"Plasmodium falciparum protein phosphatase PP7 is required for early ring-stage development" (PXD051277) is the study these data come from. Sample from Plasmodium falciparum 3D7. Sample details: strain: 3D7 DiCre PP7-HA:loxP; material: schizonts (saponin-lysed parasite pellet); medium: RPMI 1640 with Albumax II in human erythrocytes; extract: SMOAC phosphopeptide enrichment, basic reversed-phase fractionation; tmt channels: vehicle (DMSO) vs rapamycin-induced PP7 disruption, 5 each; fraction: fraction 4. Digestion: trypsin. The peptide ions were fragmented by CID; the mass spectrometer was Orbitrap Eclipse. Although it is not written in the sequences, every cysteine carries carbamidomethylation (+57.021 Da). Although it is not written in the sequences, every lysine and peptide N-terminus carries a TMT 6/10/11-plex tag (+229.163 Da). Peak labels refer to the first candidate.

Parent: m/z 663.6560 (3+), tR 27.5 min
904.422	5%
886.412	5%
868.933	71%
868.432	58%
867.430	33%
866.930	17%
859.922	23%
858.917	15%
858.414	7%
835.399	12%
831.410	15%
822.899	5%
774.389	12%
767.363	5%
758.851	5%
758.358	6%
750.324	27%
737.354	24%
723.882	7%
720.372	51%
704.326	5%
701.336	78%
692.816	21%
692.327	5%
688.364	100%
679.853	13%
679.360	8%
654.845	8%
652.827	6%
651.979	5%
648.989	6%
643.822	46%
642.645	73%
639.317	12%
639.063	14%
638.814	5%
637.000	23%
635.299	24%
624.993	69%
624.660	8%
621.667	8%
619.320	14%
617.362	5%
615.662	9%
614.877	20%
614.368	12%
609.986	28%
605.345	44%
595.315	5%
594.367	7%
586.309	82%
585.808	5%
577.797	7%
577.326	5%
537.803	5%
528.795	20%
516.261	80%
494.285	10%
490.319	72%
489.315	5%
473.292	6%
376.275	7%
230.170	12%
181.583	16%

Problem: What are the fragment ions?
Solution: 376.275 [y1 +K]; 490.319 [y2 +N]; 605.345 [y3 +D]; 720.372 [y4 +D]; 835.399 [y5 +D]; 737.354 [y8^2+ +NKS(+79.97)]; 516.261 [b3 +NGD]; 494.285 [b5^2+ +NK]; 635.299 [b7^2+ +S(+79.97)D]; 692.816 [b8^2+ +D]; 750.324 [b9^2+ +D]; 473.292 [y2-17]; 904.422 [y6-98]; 688.364 [y8-98^2+]; 774.389 [y10-98^2+]; 528.795 [b6-98^2+]; 586.309 [b7-98^2+]; 643.822 [b8-98^2+]; 701.336 [b9-98^2+]; 758.358 [b10-98^2+]; 230.170 [whole tag]

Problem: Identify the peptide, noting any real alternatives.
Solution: NGDNKS(+79.97)DDDNK (0.99)

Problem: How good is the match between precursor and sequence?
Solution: Since the calculated m/z is 663.6558, the error works out to +0.3 ppm.

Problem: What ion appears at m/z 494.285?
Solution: The annotation at m/z 494.285 is b5^2+, which stands for the first 5 residues (NGDNK), charge 2+.

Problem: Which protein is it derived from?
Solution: Uncharacterized protein (PF3D7_0507800, Q8I425), residues 1011 to 1021.

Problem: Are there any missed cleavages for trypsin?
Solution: It contains 1, located after K5.